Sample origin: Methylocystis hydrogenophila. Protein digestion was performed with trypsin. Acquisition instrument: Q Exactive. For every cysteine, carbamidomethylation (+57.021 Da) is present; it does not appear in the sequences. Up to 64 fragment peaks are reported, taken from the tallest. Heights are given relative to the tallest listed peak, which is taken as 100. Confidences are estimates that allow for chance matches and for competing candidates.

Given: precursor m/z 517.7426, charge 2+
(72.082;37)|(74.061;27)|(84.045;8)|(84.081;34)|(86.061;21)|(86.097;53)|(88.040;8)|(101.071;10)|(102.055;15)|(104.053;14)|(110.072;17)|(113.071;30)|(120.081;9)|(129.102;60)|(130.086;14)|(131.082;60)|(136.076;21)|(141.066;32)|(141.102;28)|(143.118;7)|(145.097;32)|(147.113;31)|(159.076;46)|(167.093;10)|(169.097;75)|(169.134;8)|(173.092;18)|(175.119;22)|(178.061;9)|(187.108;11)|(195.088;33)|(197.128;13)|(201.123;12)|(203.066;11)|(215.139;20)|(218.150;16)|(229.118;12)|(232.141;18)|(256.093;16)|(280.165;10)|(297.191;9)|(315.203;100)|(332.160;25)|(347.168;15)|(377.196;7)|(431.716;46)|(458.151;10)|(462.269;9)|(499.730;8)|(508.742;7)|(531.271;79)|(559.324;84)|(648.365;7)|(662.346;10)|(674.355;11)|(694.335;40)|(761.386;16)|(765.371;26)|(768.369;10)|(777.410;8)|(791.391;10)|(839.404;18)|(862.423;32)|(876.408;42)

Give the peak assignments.
74.061 -> imm(T) | 84.081 -> imm(K-NH3) | 88.040 -> imm(D) | 120.081 -> imm(F) | 129.102 -> y1-H2O | 130.086 -> y1-NH3 | 131.082 -> a2 | 141.066 -> b2-H2O | 147.113 -> y1 | 159.076 -> b2 | 201.123 -> y2-NH3 | 218.150 -> y2 | 256.093 -> b3-H2O | 280.165 -> y5 2+ | 297.191 -> y3-H2O | 315.203 -> y3 | 458.151 -> b5-H2O | 462.269 -> y4 | 508.742 -> precursor-H2O 2+ | 559.324 -> y5 | 674.355 -> y6 | 761.386 -> y7 | 876.408 -> y8

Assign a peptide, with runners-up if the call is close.
GTDSDPFPAK, probability 99%

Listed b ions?
b2.